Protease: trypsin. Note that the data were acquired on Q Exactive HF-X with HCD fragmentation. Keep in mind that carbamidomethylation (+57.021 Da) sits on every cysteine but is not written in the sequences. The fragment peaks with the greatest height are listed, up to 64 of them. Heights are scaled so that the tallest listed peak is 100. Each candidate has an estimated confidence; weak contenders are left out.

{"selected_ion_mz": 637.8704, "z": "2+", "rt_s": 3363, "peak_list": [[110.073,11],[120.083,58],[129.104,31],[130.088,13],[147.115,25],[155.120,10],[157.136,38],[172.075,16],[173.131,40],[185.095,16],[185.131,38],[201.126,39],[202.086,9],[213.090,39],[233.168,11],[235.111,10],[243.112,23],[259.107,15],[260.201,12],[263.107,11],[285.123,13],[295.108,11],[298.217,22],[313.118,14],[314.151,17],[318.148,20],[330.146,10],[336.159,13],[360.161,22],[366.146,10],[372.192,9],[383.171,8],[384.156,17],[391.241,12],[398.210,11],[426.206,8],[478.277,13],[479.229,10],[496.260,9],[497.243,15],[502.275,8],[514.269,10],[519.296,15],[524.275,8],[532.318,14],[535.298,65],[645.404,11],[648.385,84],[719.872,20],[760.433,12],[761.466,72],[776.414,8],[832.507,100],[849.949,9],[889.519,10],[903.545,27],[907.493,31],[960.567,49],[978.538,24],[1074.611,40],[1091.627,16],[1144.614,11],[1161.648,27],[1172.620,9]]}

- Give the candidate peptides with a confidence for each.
  LSNGAAILGSMLK
Chance of being right: 99%

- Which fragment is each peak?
  129.104 y(1)-H2O, 130.088 y(1)-NH3, 147.115 y(1), 172.075 int. NG, 173.131 a(2), 201.126 b(2), 202.086 int. SN, 243.112 int. NGA, 259.107 int. SNG, 260.201 y(2), 314.151 int. NGAA, 330.146 int. SNGA, 372.192 b(4), 391.241 y(3), 426.206 b(5)-NH3, 478.277 y(4), 496.260 b(6)-H2O, 497.243 b(6)-NH3, 514.269 b(6), 535.298 y(5), 648.385 y(6), 761.466 y(7), 832.507 y(8), 903.545 y(9), 960.567 y(10), 1074.611 y(11), 1144.614 y(12)-NH3, 1161.648 y(12)
Probably co-isolated: AILAFDLGGTAVK, charge 2, m/z 638.38; its peaks: 185.131 b(2), 298.217 b(3), 532.318 y(6), 645.404 y(7), 760.433 y(8), 978.538 y(10), 1091.627 y(11)